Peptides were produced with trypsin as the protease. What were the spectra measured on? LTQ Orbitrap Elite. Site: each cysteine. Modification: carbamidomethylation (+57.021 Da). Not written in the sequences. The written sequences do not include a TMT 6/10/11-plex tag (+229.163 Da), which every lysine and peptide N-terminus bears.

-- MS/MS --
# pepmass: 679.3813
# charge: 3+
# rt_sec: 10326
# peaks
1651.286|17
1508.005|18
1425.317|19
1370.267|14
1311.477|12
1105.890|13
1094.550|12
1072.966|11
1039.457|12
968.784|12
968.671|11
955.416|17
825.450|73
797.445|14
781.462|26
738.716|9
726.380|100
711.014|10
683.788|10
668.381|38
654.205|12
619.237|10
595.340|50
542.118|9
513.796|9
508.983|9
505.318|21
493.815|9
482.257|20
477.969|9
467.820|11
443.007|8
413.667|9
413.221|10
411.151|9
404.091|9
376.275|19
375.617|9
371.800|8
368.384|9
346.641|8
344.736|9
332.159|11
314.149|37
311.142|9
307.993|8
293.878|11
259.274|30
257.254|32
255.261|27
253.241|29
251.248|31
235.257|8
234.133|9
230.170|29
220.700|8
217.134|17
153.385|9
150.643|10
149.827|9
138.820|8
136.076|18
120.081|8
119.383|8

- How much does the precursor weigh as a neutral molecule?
  That works out to 2035.122 Da: (m/z − 1.00728) × 3.

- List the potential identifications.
  HDLMVPFSVLYEK
Confidence in the match: 0.99

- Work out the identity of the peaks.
  726.380 is b4, 825.450 is b5, 595.340 is b3, 668.381 is y3, 314.149 is PFS-18 internal, 230.170 is tag ion, 781.462 is y4, 505.318 is y2, 482.257 is b2, 376.275 is y1, 136.076 is immonium Y, 332.159 is PFS internal, 120.081 is immonium F

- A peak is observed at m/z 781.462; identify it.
  Peak at m/z 781.462, assigned y4: the last 4 residues (LYEK), charge 1+.

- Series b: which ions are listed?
  b2, b3, b4 and b5.

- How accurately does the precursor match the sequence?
  Calculated m/z: 679.3812; error: +0.1 ppm.

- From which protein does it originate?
  Peptidase M24 domain-containing protein (MGAL_10B088931, A0A8B6DFV3), residues 297 to 309.